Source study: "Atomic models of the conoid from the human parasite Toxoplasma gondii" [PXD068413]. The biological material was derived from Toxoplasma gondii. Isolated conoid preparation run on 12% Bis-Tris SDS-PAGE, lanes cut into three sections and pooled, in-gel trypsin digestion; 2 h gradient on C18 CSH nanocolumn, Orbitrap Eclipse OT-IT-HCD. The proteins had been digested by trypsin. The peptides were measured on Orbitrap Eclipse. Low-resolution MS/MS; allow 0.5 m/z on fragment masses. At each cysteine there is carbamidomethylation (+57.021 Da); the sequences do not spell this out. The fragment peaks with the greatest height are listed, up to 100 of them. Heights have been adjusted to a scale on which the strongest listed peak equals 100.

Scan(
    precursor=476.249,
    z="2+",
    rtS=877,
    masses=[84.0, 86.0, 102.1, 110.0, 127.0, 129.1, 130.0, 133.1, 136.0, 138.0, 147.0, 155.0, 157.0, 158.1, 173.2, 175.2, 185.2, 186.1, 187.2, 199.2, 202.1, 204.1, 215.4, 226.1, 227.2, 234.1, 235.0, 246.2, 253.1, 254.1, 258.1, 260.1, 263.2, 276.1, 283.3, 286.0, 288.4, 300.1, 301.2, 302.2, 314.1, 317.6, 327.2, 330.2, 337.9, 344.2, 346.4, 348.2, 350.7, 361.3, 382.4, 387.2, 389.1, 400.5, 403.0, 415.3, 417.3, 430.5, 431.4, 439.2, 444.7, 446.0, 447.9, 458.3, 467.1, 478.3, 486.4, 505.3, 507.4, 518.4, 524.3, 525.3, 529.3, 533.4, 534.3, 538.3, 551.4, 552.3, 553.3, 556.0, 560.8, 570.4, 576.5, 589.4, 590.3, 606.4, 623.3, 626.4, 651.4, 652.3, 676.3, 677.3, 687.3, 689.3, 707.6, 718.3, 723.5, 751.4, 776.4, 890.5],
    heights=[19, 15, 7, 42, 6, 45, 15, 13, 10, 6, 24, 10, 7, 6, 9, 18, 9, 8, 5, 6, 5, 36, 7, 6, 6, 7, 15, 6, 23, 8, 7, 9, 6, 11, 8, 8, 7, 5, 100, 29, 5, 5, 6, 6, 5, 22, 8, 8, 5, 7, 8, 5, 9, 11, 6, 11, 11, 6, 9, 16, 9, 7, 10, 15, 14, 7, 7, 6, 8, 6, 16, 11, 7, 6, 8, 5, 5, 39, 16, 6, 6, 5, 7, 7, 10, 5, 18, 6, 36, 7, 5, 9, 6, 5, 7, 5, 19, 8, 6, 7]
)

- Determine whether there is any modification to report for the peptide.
  No, none to report.

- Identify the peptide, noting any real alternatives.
  HDEGIVPGK (confidence 0.99)

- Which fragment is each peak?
  86.0 is Imm-L/I | 129.1 is y1-H2O | 147.0 is y1 | 204.1 is y2 | 253.1 is b2 | 283.3 is y3-H2O | 301.2 is y3 | 439.2 is b4 | 524.3 is a5 | 534.3 is b5-H2O | 552.3 is b5 | 553.3 is b5 13C | 570.4 is y6 | 651.4 is b6 | 652.3 is b6 13C

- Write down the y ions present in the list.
  y1, y2, y3 and y6.

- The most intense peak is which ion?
  The annotation at m/z 301.2 is y3, which stands for the last 3 residues (PGK), charge 1+.